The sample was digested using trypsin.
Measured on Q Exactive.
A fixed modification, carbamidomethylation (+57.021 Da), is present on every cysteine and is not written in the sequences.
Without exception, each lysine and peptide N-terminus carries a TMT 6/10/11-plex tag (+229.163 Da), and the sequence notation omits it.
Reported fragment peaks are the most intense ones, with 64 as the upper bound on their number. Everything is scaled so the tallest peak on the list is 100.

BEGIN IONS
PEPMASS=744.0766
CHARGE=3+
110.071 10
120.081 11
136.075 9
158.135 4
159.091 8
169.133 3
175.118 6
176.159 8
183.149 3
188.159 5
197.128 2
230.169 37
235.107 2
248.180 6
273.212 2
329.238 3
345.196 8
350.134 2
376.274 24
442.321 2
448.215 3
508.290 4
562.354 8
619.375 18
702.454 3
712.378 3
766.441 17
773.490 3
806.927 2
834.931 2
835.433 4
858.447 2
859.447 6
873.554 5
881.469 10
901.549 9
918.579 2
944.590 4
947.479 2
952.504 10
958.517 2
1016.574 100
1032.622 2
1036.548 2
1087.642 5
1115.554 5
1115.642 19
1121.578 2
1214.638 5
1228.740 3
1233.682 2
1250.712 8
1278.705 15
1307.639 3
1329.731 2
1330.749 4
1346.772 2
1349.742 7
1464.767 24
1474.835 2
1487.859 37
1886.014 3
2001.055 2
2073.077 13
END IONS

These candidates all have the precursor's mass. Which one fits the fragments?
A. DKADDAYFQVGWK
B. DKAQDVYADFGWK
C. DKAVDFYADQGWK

Answer: B

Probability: 99%
Matched peaks: 1016.574 (b5), 230.169 (whole tag), 376.274 (y1), 1464.767 (b9), 1115.642 (b6), 619.375 (y3), 766.441 (y4), 1278.705 (b7), 120.081 (immonium F), 952.504 (y6), 881.469 (y5), 136.075 (immonium Y), 901.549 (b4), 562.354 (y2), 159.091 (immonium W), 345.196 (b1), 1250.712 (a7), 1349.742 (b8), 1214.638 (y8), 1087.642 (a6), 873.554 (a4), 773.490 (b3), 702.454 (b2), 1886.014 (y12), 235.107 (int. YA), 834.931 (b11++), 350.134 (int. YAD)